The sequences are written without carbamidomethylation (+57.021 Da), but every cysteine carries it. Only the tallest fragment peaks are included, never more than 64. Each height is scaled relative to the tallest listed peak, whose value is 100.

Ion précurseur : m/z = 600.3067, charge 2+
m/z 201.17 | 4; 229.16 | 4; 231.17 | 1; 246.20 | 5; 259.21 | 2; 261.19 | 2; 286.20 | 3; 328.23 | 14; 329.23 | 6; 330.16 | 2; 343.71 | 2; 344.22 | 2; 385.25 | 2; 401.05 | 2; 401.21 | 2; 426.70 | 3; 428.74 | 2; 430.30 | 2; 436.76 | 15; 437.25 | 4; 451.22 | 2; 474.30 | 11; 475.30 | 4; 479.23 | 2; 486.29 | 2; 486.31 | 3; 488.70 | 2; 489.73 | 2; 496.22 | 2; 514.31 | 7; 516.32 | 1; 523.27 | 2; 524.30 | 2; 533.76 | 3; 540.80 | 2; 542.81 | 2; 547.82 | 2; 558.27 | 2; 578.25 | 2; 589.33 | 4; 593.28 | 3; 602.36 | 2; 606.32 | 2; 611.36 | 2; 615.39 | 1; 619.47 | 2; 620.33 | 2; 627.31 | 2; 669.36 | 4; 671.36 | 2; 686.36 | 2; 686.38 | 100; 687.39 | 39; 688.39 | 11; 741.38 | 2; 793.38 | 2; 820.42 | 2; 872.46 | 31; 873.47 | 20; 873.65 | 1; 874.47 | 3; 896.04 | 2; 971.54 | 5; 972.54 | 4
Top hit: DIVWPDLDAR
Estimated confidence: 0.99
Runners-up: n/a
Mods: none
Chemical formula: C54H82N14O17
Theoretical neutral mass: 1198.5982 Da
Precursor error: +0.5 ppm
Explained intensity: 72%
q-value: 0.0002
Source protein: Alpha-mannosidase (AMS1, P22855)
Residues: 204-213
Taxon: Saccharomyces cerevisiae
Stretches of unproven order: D1-I2, L7-D8, A9-R10
Fragment matches: 201.17 a(2); 246.20 y(2); 328.23 b(3); 343.71 y(6)++; 436.76 y(7)++; 474.30 y(4); 475.30 y(4) 13C; 496.22 b(4)-H2O; 514.31 b(4); 589.33 y(5); 593.28 b(5)-H2O; 669.36 y(6)-NH3; 686.38 y(6); 687.39 y(6) 13C; 872.46 y(7); 873.47 y(7) 13C; 971.54 y(8); 972.54 y(8) 13C

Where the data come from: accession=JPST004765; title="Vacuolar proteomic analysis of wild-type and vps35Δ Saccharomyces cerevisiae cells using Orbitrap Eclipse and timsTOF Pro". This one is from Saccharomyces cerevisiae. Sample conditions: strain: BY4741; material: isolated vacuoles; genotype: wild type; time: stationary phase. Digest: trypsin. Fragment masses are of low resolution, good to about 0.5 m/z.